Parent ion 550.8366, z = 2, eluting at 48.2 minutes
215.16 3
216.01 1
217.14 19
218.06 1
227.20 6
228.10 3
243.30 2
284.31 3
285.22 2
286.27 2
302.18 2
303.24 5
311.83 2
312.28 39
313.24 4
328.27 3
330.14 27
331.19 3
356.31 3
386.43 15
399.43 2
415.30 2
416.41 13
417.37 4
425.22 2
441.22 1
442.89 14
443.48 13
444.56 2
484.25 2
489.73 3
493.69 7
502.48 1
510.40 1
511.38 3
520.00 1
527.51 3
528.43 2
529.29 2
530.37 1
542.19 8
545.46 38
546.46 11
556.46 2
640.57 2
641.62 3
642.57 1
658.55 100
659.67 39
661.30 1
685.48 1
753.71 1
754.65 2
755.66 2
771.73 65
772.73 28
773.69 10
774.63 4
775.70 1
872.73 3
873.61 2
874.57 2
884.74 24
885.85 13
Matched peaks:
217.14,b2
286.27,y2-H2O
302.18,a3
312.28,b3-H2O
330.14,b3
386.43,y6(2+)
442.89,y7(2+)
443.48,b4
444.56,b4 13C
527.51,y4-H2O
545.46,y4
546.46,y4 13C
658.55,y5
659.67,y5 13C
754.65,y6-NH3
771.73,y6
772.73,y6 13C
884.74,y7
885.85,y7 13C
Peptide candidates: {"SELIIIKER": "likely"}
Observed mass: 1099.659 Da

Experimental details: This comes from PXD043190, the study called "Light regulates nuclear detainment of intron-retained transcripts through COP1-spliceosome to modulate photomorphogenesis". Taxon: Arabidopsis thaliana. Recorded for this sample: genotype: DCS4 overexpression (Flag tag); treatment: immunoprecipitation bait DCS4 (Flag tag). The proteins underwent trypsin digestion. The instrument in this experiment was Orbitrap Fusion; ions were fragmented by HCD. Fragment tolerance: 0.5 m/z.